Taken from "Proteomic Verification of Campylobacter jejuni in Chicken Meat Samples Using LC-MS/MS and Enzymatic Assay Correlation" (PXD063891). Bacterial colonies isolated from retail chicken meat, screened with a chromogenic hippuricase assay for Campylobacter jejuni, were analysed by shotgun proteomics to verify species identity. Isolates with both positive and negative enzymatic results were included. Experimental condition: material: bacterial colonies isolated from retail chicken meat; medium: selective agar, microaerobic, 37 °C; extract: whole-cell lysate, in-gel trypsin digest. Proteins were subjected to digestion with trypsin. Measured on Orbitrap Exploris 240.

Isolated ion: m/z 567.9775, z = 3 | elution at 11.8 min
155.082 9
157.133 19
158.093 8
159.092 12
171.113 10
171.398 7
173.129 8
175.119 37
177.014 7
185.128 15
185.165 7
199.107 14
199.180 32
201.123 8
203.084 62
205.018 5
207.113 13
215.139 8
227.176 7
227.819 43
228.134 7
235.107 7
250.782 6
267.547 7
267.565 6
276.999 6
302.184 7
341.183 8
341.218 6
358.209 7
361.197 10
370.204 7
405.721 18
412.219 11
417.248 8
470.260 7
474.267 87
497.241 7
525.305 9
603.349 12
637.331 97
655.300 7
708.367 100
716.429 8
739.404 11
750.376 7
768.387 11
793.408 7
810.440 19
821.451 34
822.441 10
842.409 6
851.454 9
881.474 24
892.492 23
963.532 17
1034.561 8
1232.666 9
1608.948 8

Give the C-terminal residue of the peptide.
Arginine, written R.

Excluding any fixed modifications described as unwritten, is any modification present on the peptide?
No.

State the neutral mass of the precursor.
The value is 1700.911 Da, the product of (m/z − 1.00728) and 3.

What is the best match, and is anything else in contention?
#1 IINEPTAAALAYGLER, probability 99%

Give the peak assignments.
708.37 (y(6)), 637.33 (y(5)), 474.27 (y(4)), 175.12 (y(1)), 821.45 (y(7)), 199.18 (a(2)), 881.47 (b(9)), 892.49 (y(8)), 157.13 (internal-AL-CO), 810.44 (b(8)), 963.53 (y(9)), 185.13 (internal-AL), 199.11 (internal-PT), 207.11 (internal-AY-CO), 412.22 (internal-PTAAA), 739.40 (b(7)), 171.11 (internal-GL), 1232.67 (y(12)), 525.31 (internal-PTAAAL), 417.25 (y(3)), 1034.56 (y(10)), 158.09 (y(1)-NH3), 341.18 (internal-PTAA), 470.26 (b(4)), 793.41 (b(8)-NH3), 228.13 (internal-IN), 227.18 (b(2)), 235.11 (internal-AY), 341.22 (b(3))

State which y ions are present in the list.
y1, y3, y4, y5, y6, y7, y8, y9, y10 and y12.

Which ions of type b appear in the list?
b2, b3, b4, b7, b8 and b9.

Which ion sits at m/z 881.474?
m/z 881.474, ion b(9), the first 9 residues (IINEPTAAA), charge 1+.

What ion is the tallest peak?
m/z 708.367 = y(6); the last 6 residues (AYGLER), charge 1+.